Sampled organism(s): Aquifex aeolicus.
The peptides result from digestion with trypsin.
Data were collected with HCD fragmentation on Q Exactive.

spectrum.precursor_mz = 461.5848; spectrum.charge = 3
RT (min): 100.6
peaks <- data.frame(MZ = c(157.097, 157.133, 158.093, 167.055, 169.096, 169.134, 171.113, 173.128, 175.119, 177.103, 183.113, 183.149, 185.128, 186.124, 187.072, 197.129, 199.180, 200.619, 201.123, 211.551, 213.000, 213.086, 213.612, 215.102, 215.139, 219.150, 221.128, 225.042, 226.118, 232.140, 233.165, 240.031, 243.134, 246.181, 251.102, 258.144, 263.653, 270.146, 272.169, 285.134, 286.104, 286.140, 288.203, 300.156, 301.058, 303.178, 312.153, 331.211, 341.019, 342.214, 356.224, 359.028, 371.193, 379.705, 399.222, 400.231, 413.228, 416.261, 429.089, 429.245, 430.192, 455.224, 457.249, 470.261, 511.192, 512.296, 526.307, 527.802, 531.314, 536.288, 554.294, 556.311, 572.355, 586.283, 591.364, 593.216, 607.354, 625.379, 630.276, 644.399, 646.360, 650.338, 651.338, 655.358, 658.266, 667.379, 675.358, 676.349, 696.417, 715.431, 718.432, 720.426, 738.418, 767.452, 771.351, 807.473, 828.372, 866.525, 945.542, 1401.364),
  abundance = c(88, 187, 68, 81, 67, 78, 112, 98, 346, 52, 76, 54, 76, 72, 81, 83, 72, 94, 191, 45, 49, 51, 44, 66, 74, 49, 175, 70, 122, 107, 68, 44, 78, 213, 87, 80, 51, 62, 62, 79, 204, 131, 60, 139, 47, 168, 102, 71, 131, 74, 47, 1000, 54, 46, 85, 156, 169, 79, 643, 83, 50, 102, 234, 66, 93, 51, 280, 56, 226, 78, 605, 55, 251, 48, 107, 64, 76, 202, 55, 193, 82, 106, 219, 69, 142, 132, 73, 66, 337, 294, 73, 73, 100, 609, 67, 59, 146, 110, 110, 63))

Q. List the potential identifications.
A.
1. GGVDSTVAAVLTHR | confident

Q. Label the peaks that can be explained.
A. [(158.093, "y1-NH3"), (175.119, "y1"), (186.124, "a3"), (413.228, "y3"), (526.307, "y4"), (527.802, "y10²⁺"), (625.379, "y5"), (696.417, "y6"), (767.452, "y7"), (866.525, "y8")]